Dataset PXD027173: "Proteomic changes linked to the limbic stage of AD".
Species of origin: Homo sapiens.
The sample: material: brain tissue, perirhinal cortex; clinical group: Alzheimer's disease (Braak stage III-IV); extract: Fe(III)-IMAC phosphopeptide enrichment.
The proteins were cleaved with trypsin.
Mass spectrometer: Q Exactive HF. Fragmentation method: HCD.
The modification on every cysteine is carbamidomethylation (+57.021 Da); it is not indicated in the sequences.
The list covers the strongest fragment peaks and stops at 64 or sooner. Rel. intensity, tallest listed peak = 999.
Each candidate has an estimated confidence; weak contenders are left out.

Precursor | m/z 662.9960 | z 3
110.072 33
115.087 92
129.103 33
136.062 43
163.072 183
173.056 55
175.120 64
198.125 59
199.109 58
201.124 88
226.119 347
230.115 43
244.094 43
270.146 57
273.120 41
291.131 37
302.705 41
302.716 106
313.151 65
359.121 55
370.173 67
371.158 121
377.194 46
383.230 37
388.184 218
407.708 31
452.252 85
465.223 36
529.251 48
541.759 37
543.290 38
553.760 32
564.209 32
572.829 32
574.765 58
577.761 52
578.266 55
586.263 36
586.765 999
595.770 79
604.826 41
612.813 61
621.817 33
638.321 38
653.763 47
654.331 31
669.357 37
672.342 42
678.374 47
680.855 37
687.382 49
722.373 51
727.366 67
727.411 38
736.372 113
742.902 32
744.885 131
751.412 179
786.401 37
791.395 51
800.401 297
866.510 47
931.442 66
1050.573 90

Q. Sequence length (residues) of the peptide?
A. Peptide length = 18 residues.

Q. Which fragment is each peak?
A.
163.072	y2 +SG
291.131	y3 +Q
388.184	y4 +P
199.109	b2 +TP
270.146	b3 +A
383.230	b4 +L
931.442	b8
621.817	b11^2+ +PLT
672.342	b12^2+ +T
736.372	b13^2+ +Q
800.401	b14^2+ +Q
273.120	y3-H2O
370.173	y4-H2O
371.158	y4-NH3
452.252	b5-H3PO4
572.829	b11-H3PO4^2+
612.813	b11-H2O^2+
687.382	b13-H3PO4^2+
727.366	b13-H2O^2+
751.412	b14-H3PO4^2+
791.395	b14-H2O^2+
313.151	int(PQS)
669.357	int(PLTTQQ)

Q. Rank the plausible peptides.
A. TPALS(ph)PQRPLTTQQPQSG
Confidence in the match: high

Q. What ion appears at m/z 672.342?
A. The ion b12^2+ accounts for m/z 672.342: the first 12 residues (TPALSPQRPLTT), charge 2+.

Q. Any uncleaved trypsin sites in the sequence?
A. It has none.

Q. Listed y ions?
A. y2, y3 and y4.

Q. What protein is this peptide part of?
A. Synapsin-2 (SYN2, Q92777), residues 421 to 438.